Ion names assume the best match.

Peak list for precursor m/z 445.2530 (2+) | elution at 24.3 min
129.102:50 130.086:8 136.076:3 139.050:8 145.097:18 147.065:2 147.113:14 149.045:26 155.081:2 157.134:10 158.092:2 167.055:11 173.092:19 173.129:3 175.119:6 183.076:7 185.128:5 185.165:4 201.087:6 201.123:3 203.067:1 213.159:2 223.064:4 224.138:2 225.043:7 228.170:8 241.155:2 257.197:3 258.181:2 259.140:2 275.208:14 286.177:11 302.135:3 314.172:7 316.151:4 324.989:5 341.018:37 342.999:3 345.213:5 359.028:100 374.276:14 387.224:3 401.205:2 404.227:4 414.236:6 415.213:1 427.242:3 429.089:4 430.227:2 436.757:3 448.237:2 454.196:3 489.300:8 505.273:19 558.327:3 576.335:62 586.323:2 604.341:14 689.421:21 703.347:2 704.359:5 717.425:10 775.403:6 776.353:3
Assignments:
129.10: y1-18
130.09: y1-17
147.11: y1
173.09: a2
183.08: b2-18
201.09: b2
257.20: y2-18
258.18: y2-17
275.21: y2
286.18: a3
302.14: int(SDV)
314.17: b3
316.15: int(ISD)
345.21: y6^2+
374.28: y3
401.21: b4
430.23: int(SDVK)
489.30: y4
558.33: y5-18
576.34: y5
689.42: y6
Rank 1: (fo)-TAISDVKK [probable]
Modifications: formylation on the N-terminus | Formula: C38H68N10O14 | Calculated monoisotopic mass: 888.4916 Da | Matched intensity: 42% | Backbone bonds with an ion: 6 of 7 | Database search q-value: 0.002 | Residues the ladder does not order: T1-A2

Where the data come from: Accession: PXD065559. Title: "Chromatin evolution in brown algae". The study surveys histone post-translational modifications across brown algae and an outgroup to trace chromatin evolution. Histones from fertile gametophytes of several species were profiled by mass spectrometry to identify modifications, alongside ChIP-seq and RNA-seq. Sample details: organism: Undaria pinnatifida; medium: Provasoli enriched seawater; extract: acid-extracted histones, in-gel trypsin digest; method: Orbitrap Astral, data-dependent acquisition. Cleaved with trypsin. Fragmented by HCD.